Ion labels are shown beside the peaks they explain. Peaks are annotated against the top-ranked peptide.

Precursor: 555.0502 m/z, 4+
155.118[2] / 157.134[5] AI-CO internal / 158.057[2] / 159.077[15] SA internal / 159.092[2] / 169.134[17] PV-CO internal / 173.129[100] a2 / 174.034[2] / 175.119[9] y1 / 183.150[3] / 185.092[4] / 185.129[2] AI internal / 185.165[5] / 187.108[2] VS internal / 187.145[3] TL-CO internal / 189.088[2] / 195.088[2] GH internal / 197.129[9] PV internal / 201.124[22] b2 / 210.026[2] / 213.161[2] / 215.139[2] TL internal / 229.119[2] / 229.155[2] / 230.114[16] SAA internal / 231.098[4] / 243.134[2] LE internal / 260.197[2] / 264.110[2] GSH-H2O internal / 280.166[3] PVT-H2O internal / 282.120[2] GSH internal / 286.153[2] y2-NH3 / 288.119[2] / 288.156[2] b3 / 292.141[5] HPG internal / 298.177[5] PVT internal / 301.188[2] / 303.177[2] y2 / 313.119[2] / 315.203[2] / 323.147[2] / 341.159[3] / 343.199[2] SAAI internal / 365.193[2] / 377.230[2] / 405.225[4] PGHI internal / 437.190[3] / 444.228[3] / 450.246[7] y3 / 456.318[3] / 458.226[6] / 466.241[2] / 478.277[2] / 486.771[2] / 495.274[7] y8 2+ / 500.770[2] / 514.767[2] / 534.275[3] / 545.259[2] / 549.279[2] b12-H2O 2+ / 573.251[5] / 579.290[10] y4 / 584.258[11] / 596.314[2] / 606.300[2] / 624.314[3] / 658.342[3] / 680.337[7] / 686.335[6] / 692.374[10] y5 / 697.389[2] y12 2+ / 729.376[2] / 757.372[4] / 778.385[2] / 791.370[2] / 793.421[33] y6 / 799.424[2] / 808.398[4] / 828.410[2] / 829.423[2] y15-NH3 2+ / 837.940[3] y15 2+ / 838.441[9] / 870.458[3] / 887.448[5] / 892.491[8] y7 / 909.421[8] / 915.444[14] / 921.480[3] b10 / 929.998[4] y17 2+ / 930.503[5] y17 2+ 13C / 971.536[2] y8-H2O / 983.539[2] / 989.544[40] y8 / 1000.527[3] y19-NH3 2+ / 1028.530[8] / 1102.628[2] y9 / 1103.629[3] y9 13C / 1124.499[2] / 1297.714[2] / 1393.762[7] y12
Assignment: TVSAAIGSHPGHIPVTLEFQR [0.99]
Mods: none
Elemental formula: C99H157N29O29
Monoisotopic mass: 2216.1702 Da
Precursor error: +0.7 ppm
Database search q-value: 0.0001
Organism: Chlamydomonas reinhardtii
Precursor neutral mass: 2216.172 Da

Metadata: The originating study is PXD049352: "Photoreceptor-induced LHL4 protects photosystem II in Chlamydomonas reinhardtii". The specimen is from Chlamydomonas reinhardtii. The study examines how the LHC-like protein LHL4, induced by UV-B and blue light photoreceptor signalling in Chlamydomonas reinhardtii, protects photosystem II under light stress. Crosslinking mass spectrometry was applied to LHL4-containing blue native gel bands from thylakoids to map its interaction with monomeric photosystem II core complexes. Digestion of the proteins employed trypsin. Instrument of acquisition: Orbitrap Exploris 480.